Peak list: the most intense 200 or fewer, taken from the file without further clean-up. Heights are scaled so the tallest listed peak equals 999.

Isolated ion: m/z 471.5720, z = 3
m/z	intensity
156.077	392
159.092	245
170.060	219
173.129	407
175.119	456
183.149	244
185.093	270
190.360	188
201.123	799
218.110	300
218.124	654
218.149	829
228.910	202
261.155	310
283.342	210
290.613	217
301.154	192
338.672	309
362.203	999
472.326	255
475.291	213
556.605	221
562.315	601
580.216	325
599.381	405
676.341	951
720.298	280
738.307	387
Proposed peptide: EDHEGLGISITGGK (90%)
Calculated monoisotopic mass: 1411.6943 Da
Precursor error: -0.1 ppm
Matched intensity: 25%
Interpreted peaks:
362.203  y4
562.315  y6
738.307  b7
261.155  y3
720.298  b7-H2O
475.291  y5

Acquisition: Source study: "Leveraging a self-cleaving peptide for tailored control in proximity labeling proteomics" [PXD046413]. The sample was obtained from Homo sapiens. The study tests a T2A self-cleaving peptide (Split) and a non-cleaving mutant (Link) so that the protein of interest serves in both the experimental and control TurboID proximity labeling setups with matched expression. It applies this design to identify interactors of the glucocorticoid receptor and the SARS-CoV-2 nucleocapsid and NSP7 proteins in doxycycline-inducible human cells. The peptides result from digestion with trypsin. The spectra were recorded on Q Exactive HF. The peak lists were processed by MaxQuant, which moves fragments of known charge to their 1+ m/z.